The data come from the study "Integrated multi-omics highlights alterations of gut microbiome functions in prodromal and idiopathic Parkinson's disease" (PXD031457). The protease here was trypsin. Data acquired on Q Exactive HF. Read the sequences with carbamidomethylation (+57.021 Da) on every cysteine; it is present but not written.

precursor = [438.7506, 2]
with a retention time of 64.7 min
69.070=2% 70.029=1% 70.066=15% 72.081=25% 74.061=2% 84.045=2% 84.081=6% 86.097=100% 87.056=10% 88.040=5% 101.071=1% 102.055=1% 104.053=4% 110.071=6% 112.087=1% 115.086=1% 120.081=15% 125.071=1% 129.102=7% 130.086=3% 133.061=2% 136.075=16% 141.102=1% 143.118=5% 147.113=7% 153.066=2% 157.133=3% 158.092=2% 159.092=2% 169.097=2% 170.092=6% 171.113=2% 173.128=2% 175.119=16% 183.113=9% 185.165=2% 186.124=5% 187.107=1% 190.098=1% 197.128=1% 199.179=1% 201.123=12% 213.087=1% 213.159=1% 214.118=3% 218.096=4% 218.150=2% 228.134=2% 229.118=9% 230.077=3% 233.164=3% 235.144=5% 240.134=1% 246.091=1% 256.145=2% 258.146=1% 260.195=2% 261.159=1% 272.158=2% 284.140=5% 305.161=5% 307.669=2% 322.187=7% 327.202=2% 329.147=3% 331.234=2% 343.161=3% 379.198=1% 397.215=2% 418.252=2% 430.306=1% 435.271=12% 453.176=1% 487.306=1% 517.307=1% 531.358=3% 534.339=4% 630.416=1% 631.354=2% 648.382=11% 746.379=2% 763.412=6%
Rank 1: LDNVIFR (tentative, 50%) / IDNVIFR (tentative, 50%)
The sequence fits with Ile and with Leu.
Fragment ions (top candidate): 86.097 is L/I immonium, 72.081 is V immonium, 175.119 is y1, 120.081 is F immonium, 201.123 is a2, 435.271 is y3, 648.382 is y5, 87.056 is N immonium, 229.118 is b2, 322.187 is y2, 763.412 is y6, 186.124 is internal NV-CO, 305.161 is y2-NH3, 88.040 is D immonium, 534.339 is y4, 230.077 is internal DN, 214.118 is internal NV, 343.161 is b3, 233.164 is internal IF-CO, 329.147 is internal DNV, 158.092 is y1-NH3, 185.165 is internal VI-CO, 327.202 is internal NVI, 746.379 is y6-NH3, 631.354 is y5-NH3, 261.159 is internal IF, 213.159 is internal VI, 112.087 is R-NH3 immonium